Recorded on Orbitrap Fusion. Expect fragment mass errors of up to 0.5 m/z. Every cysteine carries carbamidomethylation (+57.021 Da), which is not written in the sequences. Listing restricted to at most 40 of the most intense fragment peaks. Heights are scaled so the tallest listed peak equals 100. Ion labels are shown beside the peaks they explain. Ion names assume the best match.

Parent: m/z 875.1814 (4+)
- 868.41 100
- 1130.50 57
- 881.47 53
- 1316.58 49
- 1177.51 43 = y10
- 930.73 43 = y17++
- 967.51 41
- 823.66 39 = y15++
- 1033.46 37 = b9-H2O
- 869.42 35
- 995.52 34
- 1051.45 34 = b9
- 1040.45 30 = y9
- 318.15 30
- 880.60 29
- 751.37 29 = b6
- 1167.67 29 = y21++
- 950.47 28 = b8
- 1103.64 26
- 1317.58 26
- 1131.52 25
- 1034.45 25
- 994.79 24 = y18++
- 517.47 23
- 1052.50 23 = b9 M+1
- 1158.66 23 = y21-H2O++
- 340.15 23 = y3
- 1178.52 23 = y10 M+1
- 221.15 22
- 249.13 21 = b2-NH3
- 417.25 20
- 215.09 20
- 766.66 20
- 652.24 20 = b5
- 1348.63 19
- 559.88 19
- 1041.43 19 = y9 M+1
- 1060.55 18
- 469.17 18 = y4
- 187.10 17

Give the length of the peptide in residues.
The peptide has 31 residues.

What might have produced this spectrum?
K[Label:13C(6)15N(2)]EEQEVQATLESEEVDLNAGLHGNWTLENAK[Label:13C(6)15N(2)] [near certain]

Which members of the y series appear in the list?
y3, y4, y9, y10, y15, y17, y18 and y21.

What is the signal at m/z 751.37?
m/z 751.37 represents b6, namely the first 6 residues (KEEQEV), charge 1+.

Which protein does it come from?
ATP-dependent RNA helicase A (DHX9, Q08211), residues 152 to 182.

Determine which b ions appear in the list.
b5, b6, b8 and b9.